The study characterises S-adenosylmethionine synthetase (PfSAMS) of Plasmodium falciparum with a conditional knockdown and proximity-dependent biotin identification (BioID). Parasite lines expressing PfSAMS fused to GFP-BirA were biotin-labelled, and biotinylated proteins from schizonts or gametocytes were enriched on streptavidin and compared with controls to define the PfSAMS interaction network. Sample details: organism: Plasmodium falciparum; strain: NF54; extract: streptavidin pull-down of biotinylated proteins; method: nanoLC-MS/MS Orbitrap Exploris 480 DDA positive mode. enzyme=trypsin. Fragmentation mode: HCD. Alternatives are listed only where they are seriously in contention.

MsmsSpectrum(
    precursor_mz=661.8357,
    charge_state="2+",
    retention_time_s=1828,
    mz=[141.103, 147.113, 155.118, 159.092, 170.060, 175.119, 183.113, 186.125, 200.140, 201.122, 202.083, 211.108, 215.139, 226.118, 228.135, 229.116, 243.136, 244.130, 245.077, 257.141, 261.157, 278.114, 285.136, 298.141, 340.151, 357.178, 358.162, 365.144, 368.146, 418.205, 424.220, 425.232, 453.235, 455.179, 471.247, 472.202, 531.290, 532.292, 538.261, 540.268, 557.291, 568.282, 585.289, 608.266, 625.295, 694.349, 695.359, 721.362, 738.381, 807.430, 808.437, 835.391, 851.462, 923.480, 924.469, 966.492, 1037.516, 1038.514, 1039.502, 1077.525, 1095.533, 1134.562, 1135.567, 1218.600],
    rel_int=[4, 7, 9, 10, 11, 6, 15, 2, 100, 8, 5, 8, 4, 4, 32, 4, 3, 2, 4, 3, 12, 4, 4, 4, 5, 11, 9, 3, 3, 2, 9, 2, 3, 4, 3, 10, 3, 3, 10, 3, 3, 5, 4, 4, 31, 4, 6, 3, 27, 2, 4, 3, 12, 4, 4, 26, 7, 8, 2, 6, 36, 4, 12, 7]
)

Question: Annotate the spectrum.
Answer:
mz,ion
147.113,y1+
261.157,y2+
424.220,y3+
538.261,y4+
625.295,y5+
738.381,y6+
851.462,y7+
966.492,y8+
1095.533,y9+
228.135,b2+
357.178,b3+
472.202,b4+
585.289,b5+
244.130,y2-NH3+
608.266,y5-NH3+
1077.525,y9-H2O+
211.108,b2-NH3+
340.151,b3-NH3+
455.179,b4-NH3+
200.140,a2+
557.291,a5+
183.113,internal IS-H2O
201.122,internal IS
202.083,internal SN
215.139,internal LE-CO
243.136,internal LE
245.077,internal ED
278.114,internal NY
358.162,internal LED
365.144,internal SNY
471.247,internal LEDI

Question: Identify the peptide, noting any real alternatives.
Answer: NLEDIISNYNK (0.99)